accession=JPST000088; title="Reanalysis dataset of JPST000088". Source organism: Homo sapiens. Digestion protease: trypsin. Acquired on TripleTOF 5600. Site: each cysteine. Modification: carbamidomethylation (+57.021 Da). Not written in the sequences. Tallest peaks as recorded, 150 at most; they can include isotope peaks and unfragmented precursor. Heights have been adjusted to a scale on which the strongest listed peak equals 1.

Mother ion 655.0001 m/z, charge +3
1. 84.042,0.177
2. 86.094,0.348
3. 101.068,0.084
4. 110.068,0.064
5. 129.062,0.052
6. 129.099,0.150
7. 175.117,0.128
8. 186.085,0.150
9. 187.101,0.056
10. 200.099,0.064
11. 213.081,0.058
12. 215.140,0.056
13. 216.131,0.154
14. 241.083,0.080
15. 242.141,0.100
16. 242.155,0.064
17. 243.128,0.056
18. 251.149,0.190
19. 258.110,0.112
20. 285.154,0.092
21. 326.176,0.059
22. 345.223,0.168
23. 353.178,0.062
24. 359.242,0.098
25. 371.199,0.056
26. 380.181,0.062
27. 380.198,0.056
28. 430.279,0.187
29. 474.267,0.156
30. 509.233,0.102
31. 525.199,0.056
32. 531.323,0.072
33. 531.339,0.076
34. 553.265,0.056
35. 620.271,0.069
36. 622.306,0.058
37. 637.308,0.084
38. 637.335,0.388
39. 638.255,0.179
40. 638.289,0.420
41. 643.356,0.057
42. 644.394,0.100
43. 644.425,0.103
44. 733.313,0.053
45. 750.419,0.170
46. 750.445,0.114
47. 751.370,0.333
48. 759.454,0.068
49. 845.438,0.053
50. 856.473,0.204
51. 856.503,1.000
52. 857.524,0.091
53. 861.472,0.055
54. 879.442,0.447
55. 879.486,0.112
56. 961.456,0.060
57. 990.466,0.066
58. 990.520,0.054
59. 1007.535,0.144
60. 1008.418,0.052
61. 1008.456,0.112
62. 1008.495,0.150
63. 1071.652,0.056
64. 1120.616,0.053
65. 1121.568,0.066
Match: GQVLNSDELQELYEGLR, very strong, 99%
Elemental formula: C84H135N23O31; Calculated monoisotopic mass: 1961.9694 Da; Explained intensity: 26%; Bond coverage: 10 of 16; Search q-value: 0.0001; Residues whose order the peaks leave open: G1-Q2, L4-E8, G15-L16
Labelled peaks: 86.094 imm. L/I | 175.117 y1 | 186.085 b2 | 285.154 b3 | 345.223 y3 | 474.267 y4 | 637.335 y5 | 750.419 y6 | 879.442 y7 | 1007.535 y8 | 1120.616 y9